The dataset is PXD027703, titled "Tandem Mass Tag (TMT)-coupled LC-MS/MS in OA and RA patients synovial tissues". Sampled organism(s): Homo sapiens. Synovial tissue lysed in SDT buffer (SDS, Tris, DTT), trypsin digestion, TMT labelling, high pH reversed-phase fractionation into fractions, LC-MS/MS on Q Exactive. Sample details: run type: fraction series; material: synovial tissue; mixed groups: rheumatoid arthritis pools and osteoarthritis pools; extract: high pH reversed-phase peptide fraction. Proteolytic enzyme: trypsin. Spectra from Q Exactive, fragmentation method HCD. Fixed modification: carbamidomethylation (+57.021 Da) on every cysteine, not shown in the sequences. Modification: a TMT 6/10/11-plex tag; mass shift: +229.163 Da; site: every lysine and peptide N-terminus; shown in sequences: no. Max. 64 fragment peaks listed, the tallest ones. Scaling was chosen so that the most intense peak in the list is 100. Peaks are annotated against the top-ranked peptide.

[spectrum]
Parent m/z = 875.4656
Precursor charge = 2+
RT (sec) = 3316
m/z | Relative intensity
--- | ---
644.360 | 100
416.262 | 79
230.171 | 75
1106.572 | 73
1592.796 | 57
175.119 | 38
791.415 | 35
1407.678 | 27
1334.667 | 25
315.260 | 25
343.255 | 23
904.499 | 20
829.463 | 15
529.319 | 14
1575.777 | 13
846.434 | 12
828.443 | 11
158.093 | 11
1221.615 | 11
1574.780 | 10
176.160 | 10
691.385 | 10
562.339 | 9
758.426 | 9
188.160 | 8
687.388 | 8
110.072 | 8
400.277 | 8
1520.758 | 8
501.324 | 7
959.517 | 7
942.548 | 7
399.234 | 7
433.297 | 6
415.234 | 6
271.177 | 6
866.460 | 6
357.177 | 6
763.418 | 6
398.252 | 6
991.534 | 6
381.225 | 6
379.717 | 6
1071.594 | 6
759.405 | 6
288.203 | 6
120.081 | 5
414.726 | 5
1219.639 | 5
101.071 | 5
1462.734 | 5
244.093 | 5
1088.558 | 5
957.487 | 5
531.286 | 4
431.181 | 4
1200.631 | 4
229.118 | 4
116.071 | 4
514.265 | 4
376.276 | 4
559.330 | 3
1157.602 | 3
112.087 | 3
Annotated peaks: {"175.119": "y1 +R", "288.203": "y2 +L", "416.262": "y3 +Q", "531.286": "y4 +D", "759.405": "y6 +DL", "846.434": "y7 +S", "959.517": "y8 +I", "1221.615": "y10 +DF", "1407.678": "y12 +GE", "343.255": "b1 +I", "400.277": "b2 +G", "529.319": "b3 +E", "791.415": "b5 +DF", "904.499": "b6 +I", "991.534": "b7 +S", "1219.639": "b9 +DL", "1334.667": "b10 +D", "1462.734": "b11 +Q", "158.093": "y1-NH3", "271.177": "y2-NH3", "398.252": "y3-H2O", "399.234": "y3-NH3", "514.265": "y4-NH3", "1088.558": "b8-H2O", "315.260": "a1", "501.324": "a3", "763.418": "a5", "866.460": "precursor-H2O(2+)", "229.118": "internal-DL", "244.093": "internal-DQ", "357.177": "internal-LDQ", "431.181": "internal-SDLD", "101.071": "imm. Q", "112.087": "imm. R-NH3", "120.081": "imm. F", "230.171": "tag ion"}
Interpretation: IGEDFISDLDQLR
Match confidence: almost certain, 99%
Other possibilities: -
PTMs: only the fixed ones
Chemical formula: C74[13C]4H125N18[15N]O26
Calculated monoisotopic mass: 1748.9148 Da
Error: +1.1 ppm
Matched intensity: 56%
Bonds covered: 10 of 12
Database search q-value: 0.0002
Source protein: Glycogen phosphorylase, muscle form (PYGM, P11217)
Position in protein: 508-520
Measured neutral mass: 1748.917 Da
Residues whose order the peaks leave open: D4-F5, D8-L9